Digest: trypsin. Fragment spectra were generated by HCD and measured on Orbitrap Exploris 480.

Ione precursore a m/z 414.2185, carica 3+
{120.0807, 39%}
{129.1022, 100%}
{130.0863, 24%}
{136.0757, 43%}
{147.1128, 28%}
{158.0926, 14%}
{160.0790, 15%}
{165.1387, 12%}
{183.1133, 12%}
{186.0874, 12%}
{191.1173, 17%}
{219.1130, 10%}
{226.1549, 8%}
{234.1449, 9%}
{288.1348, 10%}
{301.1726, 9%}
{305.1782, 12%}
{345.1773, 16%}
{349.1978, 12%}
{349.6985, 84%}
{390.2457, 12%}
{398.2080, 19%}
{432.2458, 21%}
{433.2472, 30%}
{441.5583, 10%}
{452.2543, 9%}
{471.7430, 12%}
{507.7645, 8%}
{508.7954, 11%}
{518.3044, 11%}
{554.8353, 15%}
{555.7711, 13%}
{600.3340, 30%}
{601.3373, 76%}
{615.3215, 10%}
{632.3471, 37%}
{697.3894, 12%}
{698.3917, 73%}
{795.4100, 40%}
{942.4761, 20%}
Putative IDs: {"LNAFYNQSRK": 0.99}
PTMs: none; Chemical formula: C55H85N17O16; Monoisotopic mass: 1239.6360 Da; Error: -1.9 ppm; Matched intensity: 43%; Cleavages seen: 6 of 9; Measured neutral mass: 1239.634 Da
Peak identities:
immonium F	120.0807
y1-H2O	129.1022
y1-NH3	130.0863
immonium Y	136.0757
y1	147.1128
y3	390.2457
y6 2+	398.2080
y7 2+	471.7430
y4	518.3044
y9-NH3 2+	555.7711
y5-NH3	615.3215
y5	632.3471
y6	795.4100
y7	942.4761